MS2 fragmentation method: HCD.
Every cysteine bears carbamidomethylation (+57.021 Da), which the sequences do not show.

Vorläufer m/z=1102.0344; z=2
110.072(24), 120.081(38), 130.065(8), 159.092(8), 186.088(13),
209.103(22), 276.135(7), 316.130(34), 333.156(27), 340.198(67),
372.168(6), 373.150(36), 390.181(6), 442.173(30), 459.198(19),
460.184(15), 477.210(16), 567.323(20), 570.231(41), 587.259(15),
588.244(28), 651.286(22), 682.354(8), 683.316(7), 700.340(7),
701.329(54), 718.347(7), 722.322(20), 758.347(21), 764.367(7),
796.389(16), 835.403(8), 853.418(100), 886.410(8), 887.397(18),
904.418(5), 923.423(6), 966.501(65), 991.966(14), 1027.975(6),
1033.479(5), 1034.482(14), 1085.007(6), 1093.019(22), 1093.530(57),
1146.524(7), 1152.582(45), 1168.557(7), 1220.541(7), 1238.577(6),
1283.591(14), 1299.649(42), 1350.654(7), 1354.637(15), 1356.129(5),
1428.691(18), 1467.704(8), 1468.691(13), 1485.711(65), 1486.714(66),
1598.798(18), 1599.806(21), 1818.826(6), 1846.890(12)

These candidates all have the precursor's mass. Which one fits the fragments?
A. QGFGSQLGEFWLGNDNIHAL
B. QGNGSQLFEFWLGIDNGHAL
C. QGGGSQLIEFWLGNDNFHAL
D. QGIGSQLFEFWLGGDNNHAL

Best fit: A

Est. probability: 99%
Peaks accounted for: 110.07 [immonium H]; 120.08 [immonium F]; 159.09 [immonium W]; 186.09 [b2]; 209.10 [internal-HA]; 316.13 [b3-NH3]; 333.16 [b3]; 340.20 [y3]; 372.17 [b4-H2O]; 373.15 [b4-NH3]; 390.18 [b4]; 459.20 [b5-H2O]; 460.18 [b5-NH3]; 477.21 [b5]; 567.32 [y5]; 587.26 [b6-H2O]; 588.24 [b6-NH3]; 682.35 [y6]; 700.34 [b7-H2O]; 701.33 [b7-NH3]; 718.35 [b7]; 758.35 [b8-NH3]; 796.39 [y7]; 835.40 [y8-H2O]; 853.42 [y8]; 886.41 [b9-H2O]; 887.40 [b9-NH3]; 904.42 [b9]; 966.50 [y9]; 991.97 [b18-H2O^2]; 1027.98 [b19-NH3^2]; 1033.48 [b10-H2O]; 1093.02 [prec-H2O^2]; 1093.53 [prec-NH3^2]; 1152.58 [y10]; 1220.54 [b11-NH3]; 1299.65 [y11]; 1350.65 [b12]; 1428.69 [y12]; 1467.70 [y13-H2O]; 1468.69 [y13-NH3]; 1485.71 [y13]; 1486.71 [y13 iso1]; 1598.80 [y14]; 1599.81 [y14 iso1]